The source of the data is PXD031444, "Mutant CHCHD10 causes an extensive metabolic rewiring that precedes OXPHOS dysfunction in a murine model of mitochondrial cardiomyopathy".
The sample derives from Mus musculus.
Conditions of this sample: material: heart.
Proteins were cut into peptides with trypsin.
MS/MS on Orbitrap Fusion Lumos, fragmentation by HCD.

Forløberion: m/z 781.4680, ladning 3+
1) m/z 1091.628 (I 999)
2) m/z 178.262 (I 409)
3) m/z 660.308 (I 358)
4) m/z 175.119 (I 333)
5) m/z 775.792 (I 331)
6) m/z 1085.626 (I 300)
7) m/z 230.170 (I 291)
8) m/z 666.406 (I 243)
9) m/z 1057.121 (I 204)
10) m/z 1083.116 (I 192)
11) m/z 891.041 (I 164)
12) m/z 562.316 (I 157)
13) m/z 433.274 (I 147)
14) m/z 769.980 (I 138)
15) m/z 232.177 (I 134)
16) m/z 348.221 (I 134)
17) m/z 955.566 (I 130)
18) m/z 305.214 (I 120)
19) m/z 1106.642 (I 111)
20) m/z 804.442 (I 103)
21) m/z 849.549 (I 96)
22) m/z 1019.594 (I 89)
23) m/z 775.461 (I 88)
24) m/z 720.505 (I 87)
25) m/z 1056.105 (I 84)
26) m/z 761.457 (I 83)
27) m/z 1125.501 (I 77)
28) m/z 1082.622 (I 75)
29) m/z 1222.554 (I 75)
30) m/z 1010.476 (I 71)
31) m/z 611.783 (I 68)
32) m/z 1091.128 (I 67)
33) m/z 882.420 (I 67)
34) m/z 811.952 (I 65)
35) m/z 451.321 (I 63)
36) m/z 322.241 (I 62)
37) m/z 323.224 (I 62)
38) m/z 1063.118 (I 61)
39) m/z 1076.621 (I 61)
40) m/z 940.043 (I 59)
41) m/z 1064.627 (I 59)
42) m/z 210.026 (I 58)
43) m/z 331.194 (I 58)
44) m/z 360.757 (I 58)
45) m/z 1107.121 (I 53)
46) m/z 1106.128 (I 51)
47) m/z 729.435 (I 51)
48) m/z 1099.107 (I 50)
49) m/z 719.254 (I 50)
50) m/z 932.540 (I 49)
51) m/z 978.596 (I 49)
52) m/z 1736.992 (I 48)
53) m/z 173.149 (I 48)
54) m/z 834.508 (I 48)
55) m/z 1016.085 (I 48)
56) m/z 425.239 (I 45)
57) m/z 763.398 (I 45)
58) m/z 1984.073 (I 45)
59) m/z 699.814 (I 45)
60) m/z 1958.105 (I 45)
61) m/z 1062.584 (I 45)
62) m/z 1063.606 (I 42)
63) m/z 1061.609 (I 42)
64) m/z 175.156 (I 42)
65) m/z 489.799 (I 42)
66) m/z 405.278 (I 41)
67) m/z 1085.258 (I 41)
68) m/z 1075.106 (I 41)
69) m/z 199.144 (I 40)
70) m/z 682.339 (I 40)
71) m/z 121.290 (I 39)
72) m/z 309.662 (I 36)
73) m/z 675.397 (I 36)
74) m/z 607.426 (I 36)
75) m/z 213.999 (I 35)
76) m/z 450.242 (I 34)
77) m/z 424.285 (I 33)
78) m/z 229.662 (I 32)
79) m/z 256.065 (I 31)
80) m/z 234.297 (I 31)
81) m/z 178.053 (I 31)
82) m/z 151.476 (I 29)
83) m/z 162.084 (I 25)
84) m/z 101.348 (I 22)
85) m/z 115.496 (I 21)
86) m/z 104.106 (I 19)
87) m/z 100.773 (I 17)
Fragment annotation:
mz,ion
175.119,y1 +R
607.426,y2 +K(tmtpro)
720.505,y3 +L
360.757,y3 2+
849.549,y4 +E
978.596,y5 +E
489.799,y5 2+
1106.642,y6 +Q
769.980,y7 2+ +K(tmtpro)
834.508,y8 2+ +E
891.041,y9 2+ +L
955.566,y10 2+ +E
433.274,b1 +(tmtpro)-Q
562.316,b2 +E
675.397,b3 +L
804.442,b4 +E
811.952,b8 2+
405.278,a1
775.461,precursor-H2O 3+
775.792,precursor-NH3 3+
305.214,intact tag
First choice: (tmtpro)-QELEK(tmtpro)QEELK(tmtpro)R 0.99
Modified residues: a TMTpro tag on the N-terminus, a TMTpro tag on K5 and a TMTpro tag on K10 | Formula: C84[13C]21H179N21[15N]6O31 | Mass error: +1.5 ppm | Intensity explained: 28% | Bond coverage: 10 of 10 | From protein: Cullin-associated NEDD8-dissociated protein 2 (Cand2, Q6ZQ73) | Protein positions: 1168-1178 | Precursor neutral mass: 2341.382 Da | Order taken from the database: none